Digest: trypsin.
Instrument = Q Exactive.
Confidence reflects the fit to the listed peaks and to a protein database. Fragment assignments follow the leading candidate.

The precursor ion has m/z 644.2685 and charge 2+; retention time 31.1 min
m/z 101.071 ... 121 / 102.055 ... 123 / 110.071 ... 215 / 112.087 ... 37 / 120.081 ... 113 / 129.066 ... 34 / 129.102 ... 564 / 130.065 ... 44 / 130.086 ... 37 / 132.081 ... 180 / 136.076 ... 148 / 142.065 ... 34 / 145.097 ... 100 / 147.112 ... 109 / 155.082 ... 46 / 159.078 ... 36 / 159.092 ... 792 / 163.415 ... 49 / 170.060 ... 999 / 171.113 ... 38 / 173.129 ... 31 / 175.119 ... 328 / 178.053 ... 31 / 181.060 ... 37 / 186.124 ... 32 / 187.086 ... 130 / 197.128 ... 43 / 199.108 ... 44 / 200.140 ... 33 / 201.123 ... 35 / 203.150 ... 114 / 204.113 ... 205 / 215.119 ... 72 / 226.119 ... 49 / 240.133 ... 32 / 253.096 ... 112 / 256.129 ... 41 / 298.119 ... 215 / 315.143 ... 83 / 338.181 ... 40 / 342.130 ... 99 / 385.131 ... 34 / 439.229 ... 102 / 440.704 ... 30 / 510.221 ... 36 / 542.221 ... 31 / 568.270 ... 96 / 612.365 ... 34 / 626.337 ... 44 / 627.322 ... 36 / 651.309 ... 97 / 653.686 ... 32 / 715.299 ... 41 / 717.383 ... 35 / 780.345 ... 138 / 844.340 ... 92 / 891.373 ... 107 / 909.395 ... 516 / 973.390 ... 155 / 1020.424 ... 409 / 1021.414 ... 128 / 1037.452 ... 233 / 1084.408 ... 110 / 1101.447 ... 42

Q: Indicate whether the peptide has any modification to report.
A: Yes, modified as follows: oxidation on M5.

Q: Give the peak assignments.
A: {"y1": 175.119, "y2": 338.181, "y3": 439.229, "y4": 568.270, "y5": 715.299, "y6": 844.340, "y7": 973.390, "y8": 1101.447, "b2": 315.143, "y5-CH4SO": 651.309, "y6-CH4SO": 780.345, "y7-CH4SO": 909.395, "y8-CH4SO": 1037.452, "y8-NH3": 1084.408, "y8-H2O^2": 542.221, "b2-NH3": 298.119, "immonium Q": 101.071, "immonium E": 102.055, "immonium R-NH3": 112.087, "immonium Y": 136.076, "immonium W": 159.092}

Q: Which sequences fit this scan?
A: WQEEM(ox)ETYR
Confidence: firm, 99%

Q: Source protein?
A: Apolipoprotein A-I (APOA1, P18648), residues 131 to 139; it is shared, with other genes numbering 2.